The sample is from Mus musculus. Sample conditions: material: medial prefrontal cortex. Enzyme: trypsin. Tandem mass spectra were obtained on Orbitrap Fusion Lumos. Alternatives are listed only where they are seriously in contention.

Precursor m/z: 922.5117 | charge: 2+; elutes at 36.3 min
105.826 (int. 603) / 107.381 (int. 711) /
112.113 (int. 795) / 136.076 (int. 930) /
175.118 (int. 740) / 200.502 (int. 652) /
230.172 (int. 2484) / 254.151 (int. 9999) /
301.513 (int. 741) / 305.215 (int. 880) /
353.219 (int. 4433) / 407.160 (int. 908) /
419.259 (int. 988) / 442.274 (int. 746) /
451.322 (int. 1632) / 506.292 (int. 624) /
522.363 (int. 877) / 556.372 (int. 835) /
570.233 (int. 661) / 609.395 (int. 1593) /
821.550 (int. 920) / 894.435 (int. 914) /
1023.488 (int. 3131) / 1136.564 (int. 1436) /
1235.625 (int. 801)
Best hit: [+304.2071]-NSLDC[+57.0215]EIVSAK[+304.2071], probability 0.99
Elemental formula: C66[13C]14H136N16[15N]4O26S
Error: +4.4 ppm
Backbone bonds with an ion: 8 of 10
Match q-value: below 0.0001
Protein: Adenylyl cyclase-associated protein 1 (Cap1, P40124)
Residues: 422-432
Measured neutral mass: 1843.009 Da
Peak labels: 451.32 y1 | 522.36 y2 | 609.40 y3 | 821.55 y5 | 419.26 b1 | 506.29 b2 | 894.44 b5 | 1023.49 b6 | 1136.56 b7 | 1235.63 b8 | 305.22 tag ion